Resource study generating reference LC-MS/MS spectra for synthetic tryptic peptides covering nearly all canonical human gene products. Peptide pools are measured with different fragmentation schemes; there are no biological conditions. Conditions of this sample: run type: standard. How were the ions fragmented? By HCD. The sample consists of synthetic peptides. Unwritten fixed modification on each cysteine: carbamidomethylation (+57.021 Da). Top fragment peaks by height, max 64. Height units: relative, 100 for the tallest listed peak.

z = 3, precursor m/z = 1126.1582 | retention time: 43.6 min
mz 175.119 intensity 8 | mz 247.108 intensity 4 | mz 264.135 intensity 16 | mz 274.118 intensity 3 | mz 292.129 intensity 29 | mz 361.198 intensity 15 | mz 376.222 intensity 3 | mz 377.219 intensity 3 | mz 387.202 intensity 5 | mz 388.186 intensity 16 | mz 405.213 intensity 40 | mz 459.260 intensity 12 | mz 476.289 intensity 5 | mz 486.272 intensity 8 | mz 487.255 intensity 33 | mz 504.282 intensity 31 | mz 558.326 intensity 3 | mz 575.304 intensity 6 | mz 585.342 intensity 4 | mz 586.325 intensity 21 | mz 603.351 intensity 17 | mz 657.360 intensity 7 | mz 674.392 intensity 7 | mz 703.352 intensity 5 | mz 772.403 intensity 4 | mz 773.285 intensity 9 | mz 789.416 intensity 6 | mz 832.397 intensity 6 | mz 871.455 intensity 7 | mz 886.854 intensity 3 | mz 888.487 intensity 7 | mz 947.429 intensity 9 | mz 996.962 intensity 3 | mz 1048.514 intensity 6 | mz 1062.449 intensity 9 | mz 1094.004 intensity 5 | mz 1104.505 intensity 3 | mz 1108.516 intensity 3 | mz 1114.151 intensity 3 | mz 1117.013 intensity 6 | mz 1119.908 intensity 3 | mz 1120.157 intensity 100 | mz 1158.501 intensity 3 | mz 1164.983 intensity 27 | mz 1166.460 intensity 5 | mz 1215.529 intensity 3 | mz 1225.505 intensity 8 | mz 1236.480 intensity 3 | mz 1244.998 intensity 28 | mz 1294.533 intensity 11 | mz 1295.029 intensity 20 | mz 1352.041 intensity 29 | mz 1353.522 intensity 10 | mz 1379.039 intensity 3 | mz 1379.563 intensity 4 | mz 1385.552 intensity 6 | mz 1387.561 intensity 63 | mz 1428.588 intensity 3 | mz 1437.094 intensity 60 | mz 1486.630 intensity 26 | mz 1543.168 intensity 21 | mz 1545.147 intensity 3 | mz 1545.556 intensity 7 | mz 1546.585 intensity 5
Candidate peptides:
1. QYLVVADVCPKEDSGGLCCYDDEQDVWR, 99%
Mods: only the fixed ones; Molecular formula: C143H214N38O51S3; Backbone bonds with an ion: 18 of 27; Observed mass: 3375.453 Da
Identified fragments:
* 1120.16 = precursor-H2O+++
* 1387.56 = y23++
* 1437.09 = y24++
* 405.21 = b3+
* 487.26 = b4-NH3+
* 504.28 = b4+
* 1352.04 = y22++
* 292.13 = b2+
* 1245.00 = y20++
* 1164.98 = y19++
* 1486.63 = y25++
* 586.33 = b5-NH3+
* 1543.17 = y26++
* 1295.03 = y21++ isotope
* 603.35 = b5+
* 388.19 = b3-NH3+
* 264.14 = a2+
* 361.20 = y2+
* 1294.53 = y21++
* 773.29 = y11++
* 1062.45 = y8+
* 947.43 = y7+
* 1225.51 = y9+
* 486.27 = b4-H2O+
* 175.12 = y1+
* 657.36 = b6-NH3+
* 871.46 = b8-NH3+
* 888.49 = b8+
* 674.39 = b6+
* 832.40 = y6+
* 1385.55 = y10+
* 789.42 = b7+
* 1048.51 = b9+
* 476.29 = a4+
* 703.35 = y5+
* 387.20 = b3-H2O+
* 585.34 = b5-H2O+
* 1215.53 = b21++
* 1379.04 = y23-NH3++
* 1236.48 = y20-NH3++
* 886.85 = y14++
* 377.22 = a3+
* 376.22 = YLV internal
* 274.12 = b2-H2O+
* 1428.59 = y24-NH3++